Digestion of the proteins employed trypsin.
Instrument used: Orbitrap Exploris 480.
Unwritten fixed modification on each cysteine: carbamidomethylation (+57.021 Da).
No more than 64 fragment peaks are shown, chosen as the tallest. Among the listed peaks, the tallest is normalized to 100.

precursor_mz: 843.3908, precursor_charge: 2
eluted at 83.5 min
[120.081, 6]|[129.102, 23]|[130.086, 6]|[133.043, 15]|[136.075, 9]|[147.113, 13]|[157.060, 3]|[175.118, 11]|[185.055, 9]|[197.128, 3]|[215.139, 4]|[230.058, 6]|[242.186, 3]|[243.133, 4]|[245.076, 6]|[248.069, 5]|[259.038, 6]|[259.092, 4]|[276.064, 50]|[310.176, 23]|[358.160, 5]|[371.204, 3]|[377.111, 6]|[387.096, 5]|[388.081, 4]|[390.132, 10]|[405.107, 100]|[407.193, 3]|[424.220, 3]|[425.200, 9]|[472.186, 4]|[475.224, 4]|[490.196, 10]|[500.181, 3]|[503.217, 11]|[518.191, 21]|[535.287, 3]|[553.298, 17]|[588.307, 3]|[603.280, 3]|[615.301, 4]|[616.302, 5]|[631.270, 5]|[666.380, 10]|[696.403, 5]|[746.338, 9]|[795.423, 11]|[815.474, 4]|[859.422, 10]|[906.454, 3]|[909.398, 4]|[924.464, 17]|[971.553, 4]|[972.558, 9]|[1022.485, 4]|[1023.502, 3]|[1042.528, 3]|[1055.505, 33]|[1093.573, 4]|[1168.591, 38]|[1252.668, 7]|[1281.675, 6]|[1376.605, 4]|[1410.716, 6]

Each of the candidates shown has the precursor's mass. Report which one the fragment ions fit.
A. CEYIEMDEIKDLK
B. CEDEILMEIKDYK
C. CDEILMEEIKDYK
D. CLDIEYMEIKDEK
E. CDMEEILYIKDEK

The answer is C. Looking at matched b and y ions, we get 1 for A, 9 for B, 16 for C, 3 for D and 4 for E.

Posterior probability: 0.99
Explained peaks:
y1+: 147.113
y2+: 310.176
y3+: 425.200
y4+: 553.298
y5+: 666.380
y6+: 795.423
y7+: 924.464
y8+: 1055.505
y9+: 1168.591
y10+: 1281.675
y11+: 1410.716
b2+: 276.064
b3+: 405.107
b4+: 518.191
b5+: 631.270
b11+: 1376.605
y1-H2O+: 129.102
y1-NH3+: 130.086
y3-H2O+: 407.193
y4-H2O+: 535.287
y7-H2O+: 906.454
b3-H2O+: 387.096
b4-H2O+: 500.181
a1+: 133.043
a2+: 248.069
a3+: 377.111
a4+: 490.196
a5+: 603.280
int EI-CO: 215.139
int IK: 242.186
int EI: 243.133
int DE: 245.076
int EE: 259.092
int DEI: 358.160
int MEE: 390.132
int LMEE: 503.217
imm Y: 136.075